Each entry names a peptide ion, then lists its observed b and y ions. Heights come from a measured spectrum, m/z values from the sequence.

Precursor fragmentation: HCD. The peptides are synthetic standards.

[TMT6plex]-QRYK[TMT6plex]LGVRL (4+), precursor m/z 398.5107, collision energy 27
557.377|50 "y(5)"
539.353|50 "y(7)^2+"
457.821|50 "y(6)^2+"
444.293|100 "y(4)"
435.280|50 "b(7)^3+"
402.257|25 "b(6)^3+"
257.669|50 "b(2)^2+"

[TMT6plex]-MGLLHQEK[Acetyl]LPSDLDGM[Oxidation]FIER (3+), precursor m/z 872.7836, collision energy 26
1578.783|2 "y(13)"
1408.678|5 "y(12)"
1321.750|6 "b(9)"
1295.594|43 "y(11)"
1208.666|2 "b(8)"
1198.541|2 "y(10)"
1111.509|2 "y(9)"
1038.560|2 "b(7)"
996.482|4 "y(8)"
986.975|2 "y(16)^2+"
924.990|6 "b(14)^2+"
909.518|3 "b(6)"
883.398|3 "y(7)"
810.935|5 "b(12)^2+"
781.459|11 "b(5)"
768.371|7 "y(6)"
709.905|2 "b(10)^2+"
704.842|4 "y(12)^2+"
661.379|98 "b(9)^2+"
648.300|15 "y(11)^2+"
644.400|6 "b(4)"
604.837|100 "b(8)^2+"
564.314|2 "y(4)"
531.316|3 "b(3)"
519.784|17 "b(7)^2+"
455.263|13 "b(6)^2+"
417.246|1 "y(3)"
391.233|4 "b(5)^2+"
175.119|2 "y(1)"

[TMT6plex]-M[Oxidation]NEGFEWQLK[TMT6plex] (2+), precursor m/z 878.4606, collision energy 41
1379.716|4 "y(9)"
1265.673|3 "y(8)"
1136.630|12 "y(7)"
1079.609|4 "y(6)"
953.424|5 "b(6)"
932.540|12 "y(5)"
824.381|3 "b(5)"
803.498|35 "y(4)"
677.313|4 "b(4)"
620.291|3 "b(3)"
617.418|38 "y(3)"
491.249|2 "b(2)"
489.360|68 "y(2)"
377.206|8 "b(1)"
376.276|100 "y(1)"

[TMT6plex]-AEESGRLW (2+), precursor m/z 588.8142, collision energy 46
876.421|12 "y(7)"
747.378|17 "y(6)"
703.346|60 "b(5)"
646.325|51 "b(4)"
618.336|58 "y(5)"
559.292|91 "b(3)"
531.304|62 "y(4)"
474.282|11 "y(3)"
430.250|100 "b(2)"
318.181|18 "y(2)"
301.207|62 "b(1)"
205.097|48 "y(1)"

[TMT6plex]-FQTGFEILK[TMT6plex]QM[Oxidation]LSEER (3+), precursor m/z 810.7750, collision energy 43
1165.646|13 "b(8)"
1052.561|22 "b(7)"
1027.543|4 "y(15)^2+"
939.477|56 "b(6)"
825.985|19 "b(10)^2+"
810.435|30 "b(5)"
761.955|32 "b(9)^2+"
663.366|42 "b(4)"
633.320|21 "y(5)"
606.345|20 "b(3)"
520.236|18 "y(4)"
505.297|51 "b(2)"
433.204|14 "y(3)"
377.239|74 "b(1)"
304.162|100 "y(2)"
175.119|98 "y(1)"

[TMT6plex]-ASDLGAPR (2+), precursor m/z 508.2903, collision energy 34
841.462|4 "b(7)"
744.409|33 "b(6)"
715.373|7 "y(7)"
673.372|15 "b(5)"
628.341|4 "y(6)"
616.350|4 "b(4)"
513.314|100 "y(5)"
503.266|94 "b(3)"
400.230|4 "y(4)"
388.239|3 "b(2)"
343.209|2 "y(3)"
301.207|8 "b(1)"
272.172|7 "y(2)"
175.119|11 "y(1)"

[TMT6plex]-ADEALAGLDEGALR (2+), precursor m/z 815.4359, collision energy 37
1342.669|7 "b(12)"
1329.664|13 "y(13)"
1271.632|6 "b(11)"
1214.638|35 "y(12)"
1085.595|46 "y(11)"
1014.558|12 "y(10)"
970.541|11 "b(8)"
901.474|17 "y(9)"
857.457|30 "b(7)"
830.437|12 "y(8)"
800.435|28 "b(6)"
773.415|3 "y(7)"
729.398|39 "b(5)"
660.331|6 "y(6)"
616.314|45 "b(4)"
545.304|100 "y(5)"
416.234|41 "b(2)"
359.240|2 "y(3)"
301.207|17 "b(1)"
288.203|4 "y(2)"
175.119|42 "y(1)"

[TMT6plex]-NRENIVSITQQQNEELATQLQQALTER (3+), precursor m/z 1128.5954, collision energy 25
1743.887|9 "y(15)"
1629.844|10 "y(14)"
1605.334|9 "b(26)^2+"
1540.812|5 "b(25)^2+"
1512.833|8 "b(11)"
1500.802|24 "y(13)"
1490.288|18 "b(24)^2+"
1433.746|18 "b(23)^2+"
1398.228|20 "b(22)^2+"
1371.759|34 "y(12)"
1334.199|28 "b(21)^2+"
1270.169|40 "b(20)^2+"
1258.675|77 "y(11)"
1256.716|12 "b(9)"
1213.627|42 "b(19)^2+"
1187.638|80 "y(10)"
1155.668|24 "b(8)"
1149.598|45 "b(18)^2+"
1099.074|94 "b(17)^2+"
1086.590|44 "y(9)"
1064.535|60 "y(18)^2+"
1063.556|100 "b(16)^2+"
1042.584|8 "b(7)"
1007.014|84 "b(15)^2+"
1000.506|10 "y(17)^2+"
958.532|52 "y(8)"
955.552|32 "b(6)"
942.492|62 "b(14)^2+"
877.971|26 "b(13)^2+"
856.484|7 "b(5)"
845.448|58 "y(7)"
820.950|42 "b(12)^2+"
756.920|34 "b(11)^2+"
743.400|5 "b(4)"
717.389|42 "y(6)"
692.891|20 "b(10)^2+"
629.841|3 "y(11)^2+"
629.357|16 "b(3)"
628.862|10 "b(9)^2+"
594.323|6 "y(10)^2+"
589.330|33 "y(5)"
578.338|23 "b(8)^2+"
521.796|10 "b(7)^2+"
518.293|30 "y(4)"
500.314|5 "b(2)"
478.280|17 "b(6)^2+"
428.746|7 "b(5)^2+"
405.209|45 "y(3)"
304.162|14 "y(2)"
175.119|32 "y(1)"

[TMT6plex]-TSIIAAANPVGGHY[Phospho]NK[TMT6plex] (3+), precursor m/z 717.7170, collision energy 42
1180.571|5 "y(8)"
1083.519|4 "y(7)"
984.450|27 "y(6)"
971.572|34 "b(8)"
927.429|8 "y(5)"
870.407|7 "y(4)"
857.529|38 "b(7)"
786.492|64 "b(6)"
733.348|41 "y(3)"
715.455|100 "b(5)"
644.418|95 "b(4)"
590.789|17 "y(8)^2+"
542.263|8 "y(7)^2+"
531.334|100 "b(3)"
492.729|38 "y(6)^2+"
490.319|50 "y(2)"
464.218|16 "y(5)^2+"
435.707|40 "y(4)^2+"
418.250|39 "b(2)"
376.276|36 "y(1)"
331.218|17 "b(1)"